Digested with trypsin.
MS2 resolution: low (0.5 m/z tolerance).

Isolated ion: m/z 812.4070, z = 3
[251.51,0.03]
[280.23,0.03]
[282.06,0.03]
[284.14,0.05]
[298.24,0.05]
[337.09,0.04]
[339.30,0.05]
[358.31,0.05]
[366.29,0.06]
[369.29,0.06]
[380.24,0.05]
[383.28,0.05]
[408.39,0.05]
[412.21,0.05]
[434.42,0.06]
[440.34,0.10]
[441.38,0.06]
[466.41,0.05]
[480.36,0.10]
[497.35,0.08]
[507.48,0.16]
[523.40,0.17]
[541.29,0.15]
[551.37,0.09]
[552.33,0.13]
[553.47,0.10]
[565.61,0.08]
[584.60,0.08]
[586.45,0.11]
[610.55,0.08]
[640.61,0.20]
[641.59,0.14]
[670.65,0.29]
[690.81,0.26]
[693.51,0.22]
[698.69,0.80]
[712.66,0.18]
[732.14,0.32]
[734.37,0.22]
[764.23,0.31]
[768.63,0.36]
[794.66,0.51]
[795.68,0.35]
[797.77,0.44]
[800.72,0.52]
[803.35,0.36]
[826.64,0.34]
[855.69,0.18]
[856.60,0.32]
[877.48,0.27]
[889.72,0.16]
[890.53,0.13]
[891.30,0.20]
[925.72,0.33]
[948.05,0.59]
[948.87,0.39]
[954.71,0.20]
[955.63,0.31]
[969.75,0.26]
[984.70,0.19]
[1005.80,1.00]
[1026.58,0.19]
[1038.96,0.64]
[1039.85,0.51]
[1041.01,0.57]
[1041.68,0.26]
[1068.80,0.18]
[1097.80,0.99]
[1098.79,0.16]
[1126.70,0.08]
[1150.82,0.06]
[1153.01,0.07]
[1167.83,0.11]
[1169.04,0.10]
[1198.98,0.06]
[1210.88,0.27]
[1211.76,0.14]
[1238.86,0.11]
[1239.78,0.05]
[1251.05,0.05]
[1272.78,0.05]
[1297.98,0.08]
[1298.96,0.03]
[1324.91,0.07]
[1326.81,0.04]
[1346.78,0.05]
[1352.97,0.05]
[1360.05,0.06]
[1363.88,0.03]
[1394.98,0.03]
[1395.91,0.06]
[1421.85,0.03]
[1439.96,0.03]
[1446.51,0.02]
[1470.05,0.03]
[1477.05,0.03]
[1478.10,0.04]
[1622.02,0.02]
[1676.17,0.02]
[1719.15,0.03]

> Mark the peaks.
366.29 [y3+ +NPK(+8.01)], 565.61 [y11++], 690.81 [y13++ +YS], 797.77 [y15++ +NV], 948.05 [y17++ +DW], 1005.80 [y18++ +D], 670.65 [y18+++], 1041.01 [y19++ +A], 1097.80 [y20++ +L], 732.14 [y20+++], 541.29 [b5+], 408.39 [b4-H2O+], 523.40 [b5-H2O+], 1026.58 [b19-H2O++]

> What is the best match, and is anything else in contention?
QILADDWNVYSAGIETHGVNPK(+8.01) (99%)

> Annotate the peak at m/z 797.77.
The peak at m/z 797.77 comes from y15++, that is, the last 15 residues (NVYSAGIETHGVNPK), charge 2+.

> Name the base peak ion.
The m/z 1005.80 peak is y18++, meaning the last 18 residues (DDWNVYSAGIETHGVNPK), charge 2+.

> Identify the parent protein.
Arsenate reductase (arsC, A6QHV6), residues 26 to 47.